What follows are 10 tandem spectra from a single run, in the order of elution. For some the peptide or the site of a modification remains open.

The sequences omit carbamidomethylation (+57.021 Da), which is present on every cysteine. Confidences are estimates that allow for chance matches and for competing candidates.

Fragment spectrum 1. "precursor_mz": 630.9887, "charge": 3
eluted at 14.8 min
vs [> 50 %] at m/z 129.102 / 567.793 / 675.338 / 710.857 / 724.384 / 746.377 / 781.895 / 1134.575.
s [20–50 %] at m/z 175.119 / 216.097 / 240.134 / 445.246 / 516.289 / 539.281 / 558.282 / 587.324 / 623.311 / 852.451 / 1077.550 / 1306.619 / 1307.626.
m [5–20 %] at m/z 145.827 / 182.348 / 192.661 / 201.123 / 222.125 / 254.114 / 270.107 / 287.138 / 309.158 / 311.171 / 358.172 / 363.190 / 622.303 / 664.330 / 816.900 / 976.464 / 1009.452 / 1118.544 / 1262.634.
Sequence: ISQAAASQGPQQHAAAQAR
Match confidence: 0.99
Molecular formula: C77H127N29O27; Share of listed intensity explained: 68%; Protein match: RNA pseudouridine synthase superfamily protein (TGME49_306660, S8EVM2); Location: 5567-5585; Protein's organism: Toxoplasma gondii; Residues the ladder does not order: I1-S2, P10-Q11, A16-A18
Peak identities: {"746.377": "y15++", "675.338": "y13++", "567.793": "y11++", "710.857": "y14++", "1134.575": "y11+", "781.895": "y16++", "724.384": "y7+", "587.324": "y6+", "539.281": "y10++", "623.311": "y12-NH3++", "1077.550": "y10+", "852.451": "y8+", "516.289": "y5+", "175.119": "y1+", "445.246": "y4+", "216.097": "internal SQ", "311.171": "b3-H2O+", "1262.634": "y12+", "358.172": "internal SQAA", "201.123": "b2+"}

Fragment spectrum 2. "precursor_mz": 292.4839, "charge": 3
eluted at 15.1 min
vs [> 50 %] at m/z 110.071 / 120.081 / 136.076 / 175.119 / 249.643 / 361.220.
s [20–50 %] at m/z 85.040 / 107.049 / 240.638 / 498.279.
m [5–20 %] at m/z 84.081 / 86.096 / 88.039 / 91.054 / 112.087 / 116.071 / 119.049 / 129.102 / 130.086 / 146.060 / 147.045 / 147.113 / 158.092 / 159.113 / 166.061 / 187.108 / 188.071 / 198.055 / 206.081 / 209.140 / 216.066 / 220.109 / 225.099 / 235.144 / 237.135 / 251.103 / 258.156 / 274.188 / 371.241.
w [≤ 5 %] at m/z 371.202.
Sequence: DYVHSVR
Match confidence: 0.99
Molecular formula: C38H58N12O12; Share of listed intensity explained: 63%; Protein match: Glucose-6-phosphate 1-dehydrogenase (TGME49_278830, A0A125YW58); Location: 583-589; Protein's organism: Toxoplasma gondii; Residues the ladder does not order: D1-V3
Peak identities: {"110.071": "imm H", "361.220": "y3+", "249.643": "y4++", "136.076": "imm Y", "175.119": "y1+", "240.638": "y4-H2O++", "498.279": "y4+", "251.103": "a2+", "88.039": "a1+", "159.113": "internal SV-CO", "237.135": "internal VH", "274.188": "y2+", "158.092": "y1-NH3+", "209.140": "internal VH-CO", "225.099": "internal HS", "187.108": "internal SV", "112.087": "imm R-NH3"}

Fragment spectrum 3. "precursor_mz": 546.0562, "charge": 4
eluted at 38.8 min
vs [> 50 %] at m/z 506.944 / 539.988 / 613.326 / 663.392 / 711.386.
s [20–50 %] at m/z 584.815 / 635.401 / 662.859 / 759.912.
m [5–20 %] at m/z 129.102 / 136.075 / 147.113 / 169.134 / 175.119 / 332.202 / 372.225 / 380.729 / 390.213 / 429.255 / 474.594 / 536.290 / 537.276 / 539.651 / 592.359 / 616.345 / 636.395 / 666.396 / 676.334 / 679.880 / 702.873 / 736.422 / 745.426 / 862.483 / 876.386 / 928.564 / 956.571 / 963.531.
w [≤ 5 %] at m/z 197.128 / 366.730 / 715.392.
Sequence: LRPPAGAPPVGPGASSGANPVRR
Match confidence: 0.90
Molecular formula: C94H157N33O27; Share of listed intensity explained: 74%; Protein match: Eukaryotic translation initiation factor, putative (TGME49_257350, A0A125YZL1); Location: 798-820; Protein's organism: Toxoplasma gondii; Residues the ladder does not order: L1-G6, G13-R22
Peak identities: {"711.386": "y15++", "506.944": "y16+++", "663.392": "b7+", "613.326": "y13++", "635.401": "a7+", "584.815": "y12++", "662.859": "y14++", "759.912": "y16++", "592.359": "b6+", "380.729": "b8++", "536.290": "y11++", "474.594": "y15+++", "332.202": "b7++", "175.119": "y1+", "429.255": "b9++", "390.213": "y12+++", "956.571": "b10+", "702.873": "y15-NH3++", "169.134": "internal PV-CO", "197.128": "internal PV"}

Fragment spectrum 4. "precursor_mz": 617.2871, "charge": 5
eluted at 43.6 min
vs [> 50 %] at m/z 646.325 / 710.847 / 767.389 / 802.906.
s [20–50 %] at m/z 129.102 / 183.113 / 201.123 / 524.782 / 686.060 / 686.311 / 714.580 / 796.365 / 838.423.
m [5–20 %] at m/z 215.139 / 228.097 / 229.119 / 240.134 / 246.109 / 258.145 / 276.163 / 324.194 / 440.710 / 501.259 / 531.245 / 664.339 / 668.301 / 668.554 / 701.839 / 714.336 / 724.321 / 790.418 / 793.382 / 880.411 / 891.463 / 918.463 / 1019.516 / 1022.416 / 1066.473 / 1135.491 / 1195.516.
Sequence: EVLAYREDEEEKPAEVEGESEMKEEK
Match confidence: 0.90
Molecular formula: C129H204N32O53S; Share of listed intensity explained: 32%; Protein match: Minor histocompatibility antigen h13, putative (TGME49_237150, S8GDV7); Location: 389-414; Protein's organism: Toxoplasma gondii; Residues the ladder does not order: E1-V2, L3-K12, P13-V16, G18-E19, M22-K26
Peak identities: {"646.325": "y5-H2O+", "796.365": "y14++", "201.123": "a2+", "129.102": "y1-H2O+", "880.411": "y7+", "324.194": "b3-H2O+", "1066.473": "y9+", "440.710": "y7++", "531.245": "y14+++", "793.382": "y6+", "1195.516": "y10+", "229.119": "b2+", "258.145": "y2-H2O+", "664.339": "y5+"}

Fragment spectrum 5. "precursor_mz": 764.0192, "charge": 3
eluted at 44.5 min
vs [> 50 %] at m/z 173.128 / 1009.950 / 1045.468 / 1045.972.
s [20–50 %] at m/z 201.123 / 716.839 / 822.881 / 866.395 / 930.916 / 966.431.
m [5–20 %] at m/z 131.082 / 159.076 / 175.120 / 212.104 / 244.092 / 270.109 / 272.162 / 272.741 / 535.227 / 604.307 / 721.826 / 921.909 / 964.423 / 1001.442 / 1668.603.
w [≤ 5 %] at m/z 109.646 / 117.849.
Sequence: SLASAESPDLERDEADEAQTR
Match confidence: 0.90
Molecular formula: C91H148N28O41; Share of listed intensity explained: 89%; Protein match: DNA topoisomerase (ATP-hydrolyzing) (TGME49_221330, S8GTS7); Location: 1009-1029; Protein's organism: Toxoplasma gondii; Residues the ladder does not order: S1-L2, P8-D9, L10-D16, E17-T20
Peak identities: {"1045.972": "y19++ 13C", "173.128": "a2+", "1009.950": "y18++", "1045.468": "y19++", "201.123": "b2+", "822.881": "y14++", "866.395": "y15++", "930.916": "y16++", "716.839": "y12++", "966.431": "y17++", "604.307": "y5+", "1001.442": "y18-NH3++", "159.076": "internal AS", "175.120": "y1+", "921.909": "y16-H2O++", "272.162": "b3+", "131.082": "internal AS-CO"}

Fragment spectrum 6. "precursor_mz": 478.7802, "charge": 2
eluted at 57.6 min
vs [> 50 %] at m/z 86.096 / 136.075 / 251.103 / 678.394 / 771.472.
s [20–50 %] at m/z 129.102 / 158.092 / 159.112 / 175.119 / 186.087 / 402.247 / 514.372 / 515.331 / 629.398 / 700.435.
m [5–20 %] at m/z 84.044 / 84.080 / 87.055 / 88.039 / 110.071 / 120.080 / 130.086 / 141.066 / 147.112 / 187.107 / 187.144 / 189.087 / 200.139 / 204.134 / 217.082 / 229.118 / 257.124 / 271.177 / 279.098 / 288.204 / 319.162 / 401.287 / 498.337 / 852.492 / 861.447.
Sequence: NAAADLLLR
Match confidence: 0.99
Molecular formula: C41H73N13O13; Share of listed intensity explained: 37%; Protein match: Uncharacterized protein (TGME49_299130, S8FD67); Location: 1729-1737; Protein's organism: Toxoplasma gondii; Residues the ladder does not order: N1-A2
Peak identities: {"86.096": "imm L/I", "771.472": "y7+", "700.435": "y6+", "158.092": "a2+", "175.119": "y1+", "514.372": "y4+", "186.087": "b2+", "629.398": "y5+", "88.039": "imm D", "257.124": "b3+", "288.204": "y2+", "271.177": "y2-NH3+", "401.287": "y3+", "87.055": "a1+"}

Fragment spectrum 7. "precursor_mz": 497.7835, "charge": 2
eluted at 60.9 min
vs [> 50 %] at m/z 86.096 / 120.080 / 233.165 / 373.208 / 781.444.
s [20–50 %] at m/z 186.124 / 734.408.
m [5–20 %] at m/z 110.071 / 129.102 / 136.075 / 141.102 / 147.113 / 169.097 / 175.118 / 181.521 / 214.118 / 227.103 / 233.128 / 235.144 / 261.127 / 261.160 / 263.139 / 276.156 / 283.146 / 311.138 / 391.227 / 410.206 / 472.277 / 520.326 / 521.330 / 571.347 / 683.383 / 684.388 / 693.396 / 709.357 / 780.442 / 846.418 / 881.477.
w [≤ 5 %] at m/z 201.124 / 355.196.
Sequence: LFYVVPEK
Match confidence: 0.99
Molecular formula: C50H75N9O12; Share of listed intensity explained: 65%; Protein match: Uncharacterized protein (TGME49_234180, A0A125YRC7); Location: 110-117; Protein's organism: Toxoplasma gondii; Residues the ladder does not order: none
Peak identities: {"373.208": "y3+", "86.096": "imm L/I", "120.080": "imm F", "233.165": "a2+", "734.408": "y6+", "472.277": "y4+", "136.075": "imm Y", "261.160": "b2+", "147.113": "y1+", "881.477": "y7+", "227.103": "internal PE", "571.347": "y5+", "263.139": "internal YV", "410.206": "internal FYV", "235.144": "internal YV-CO", "276.156": "y2+", "129.102": "y1-H2O+", "311.138": "internal FY", "283.146": "internal FY-CO", "355.196": "y3-H2O+"}

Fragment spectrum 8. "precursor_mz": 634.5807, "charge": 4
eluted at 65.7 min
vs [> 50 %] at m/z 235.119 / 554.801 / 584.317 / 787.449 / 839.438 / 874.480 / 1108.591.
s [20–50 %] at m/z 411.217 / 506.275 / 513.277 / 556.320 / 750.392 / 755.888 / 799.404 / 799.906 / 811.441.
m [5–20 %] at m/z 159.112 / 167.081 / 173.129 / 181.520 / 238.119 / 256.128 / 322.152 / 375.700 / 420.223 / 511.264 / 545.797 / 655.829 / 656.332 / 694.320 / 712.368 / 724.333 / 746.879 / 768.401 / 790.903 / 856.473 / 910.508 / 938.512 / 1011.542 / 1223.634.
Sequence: TRPSAAPSAVSSLSDPHSPALSFPR
Match confidence: 0.99
Molecular formula: C110H175N33O36; Share of listed intensity explained: 91%; Protein match: HEAT repeat-containing protein 1 (TGME49_311030, A0A125YY44); Location: 1026-1050; Protein's organism: Toxoplasma gondii; Residues the ladder does not order: T1-A5, P7-S8, S14-D15, P19-L21, S22-R25
Peak identities: {"584.317": "b6+", "787.449": "y7+", "839.438": "b9+", "874.480": "y8+", "554.801": "y10++", "1108.591": "y10+", "235.119": "internal PH", "799.906": "y15++ 13C", "799.404": "y15++", "506.275": "y4+", "411.217": "b9-H2O++", "750.392": "b8-H2O+", "811.441": "a9+", "513.277": "b5+", "755.888": "y14++", "556.320": "a6+", "375.700": "b8-H2O++", "768.401": "b8+", "712.368": "y13++", "545.797": "y10-H2O++", "420.223": "b9++", "910.508": "a10+", "656.332": "y12++ 13C", "238.119": "internal PSA-H2O", "655.829": "y12++", "1011.542": "y9+", "938.512": "b10+", "256.128": "internal PSA", "856.473": "y8-H2O+", "322.152": "internal PHS", "746.879": "y14-H2O++"}

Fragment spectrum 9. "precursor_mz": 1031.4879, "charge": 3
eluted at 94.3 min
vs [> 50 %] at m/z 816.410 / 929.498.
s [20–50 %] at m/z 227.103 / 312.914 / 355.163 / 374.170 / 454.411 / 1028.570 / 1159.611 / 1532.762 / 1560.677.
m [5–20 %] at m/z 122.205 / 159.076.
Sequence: GEPITIM[+15.9949]HDFTSGSAPEFMVLPEQIDSK
Match confidence: 0.60
Peak identities: {"816.410": "y7+", "929.498": "y8+", "1532.762": "y13+", "1159.611": "y10+", "1028.570": "y9+", "374.170": "internal PEF", "227.103": "internal EP", "1560.677": "b15+", "355.163": "internal PEQ", "159.076": "a2+"}

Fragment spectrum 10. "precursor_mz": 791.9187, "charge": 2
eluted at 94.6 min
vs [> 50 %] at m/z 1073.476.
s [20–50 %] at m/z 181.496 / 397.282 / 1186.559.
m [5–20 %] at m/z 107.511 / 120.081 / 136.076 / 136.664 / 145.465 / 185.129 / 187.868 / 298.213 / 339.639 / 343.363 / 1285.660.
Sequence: ALIVLPSYLDYCR
Match confidence: 0.90
Molecular formula: C73H115N17O20S; Share of listed intensity explained: 63%; Protein match: Digestive organ expansion factor-like protein (TGME49_270960, S8EYG2); Location: 1078-1090; Protein's organism: Toxoplasma gondii; Residues the ladder does not order: A1-L2, P6-R13
Peak identities: {"1073.476": "y8+", "1186.559": "y9+", "397.282": "b4+", "298.213": "b3+", "136.076": "imm Y", "185.129": "b2+"}

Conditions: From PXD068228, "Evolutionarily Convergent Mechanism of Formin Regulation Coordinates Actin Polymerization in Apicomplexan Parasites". Source species: Toxoplasma gondii ME49. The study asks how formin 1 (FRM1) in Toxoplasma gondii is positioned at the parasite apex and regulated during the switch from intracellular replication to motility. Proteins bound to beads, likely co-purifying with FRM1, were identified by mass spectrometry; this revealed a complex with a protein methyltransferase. Experimental condition: strain: ME49; extract: in-gel tryptic digest. The proteins underwent trypsin digestion. Spectra from Orbitrap Eclipse.